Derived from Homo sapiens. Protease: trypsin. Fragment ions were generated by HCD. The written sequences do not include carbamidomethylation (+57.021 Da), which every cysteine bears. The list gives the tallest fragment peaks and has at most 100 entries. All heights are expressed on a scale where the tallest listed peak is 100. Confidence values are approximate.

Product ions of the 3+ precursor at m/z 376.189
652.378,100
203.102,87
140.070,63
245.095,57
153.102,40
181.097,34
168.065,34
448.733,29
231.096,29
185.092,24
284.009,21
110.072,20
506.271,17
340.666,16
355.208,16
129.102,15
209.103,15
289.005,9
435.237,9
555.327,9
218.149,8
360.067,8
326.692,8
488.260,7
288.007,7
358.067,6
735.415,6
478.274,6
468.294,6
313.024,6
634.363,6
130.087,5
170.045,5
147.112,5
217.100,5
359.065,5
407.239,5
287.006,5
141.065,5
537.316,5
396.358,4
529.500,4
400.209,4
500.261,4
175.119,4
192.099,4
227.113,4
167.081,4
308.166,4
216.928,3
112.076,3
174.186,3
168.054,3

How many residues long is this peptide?
Residues: 10.

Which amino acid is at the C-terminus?
Lysine (K)

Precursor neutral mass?
It comes to 1125.545 Da, via (m/z − 1.00728) × 3.

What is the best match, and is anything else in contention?
1) TEPM[Oxidation]PSLHAK (secure)

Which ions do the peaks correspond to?
110.072	imm H
129.102	y1-H2O
130.087	y1-NH3
147.112	y1
167.081	int PS-H2O
185.092	int PS
203.102	a2
209.103	int HA
217.100	int PM[Oxidation]-CO
218.149	y2
231.096	b2
245.095	int PM[Oxidation]
326.692	y6²⁺
355.208	y3
400.209	y7²⁺
435.237	int PSLH
448.733	y8²⁺
468.294	y4
506.271	int PSLHA
537.316	y5-H2O
555.327	y5
634.363	y6-H2O
652.378	y6
735.415	y7-CH4SO

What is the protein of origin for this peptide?
AF4/FMR2 family member 1 (AFF1, P51825), residues 140 to 149.

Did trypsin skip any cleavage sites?
No missed cleavages.

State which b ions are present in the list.
b2.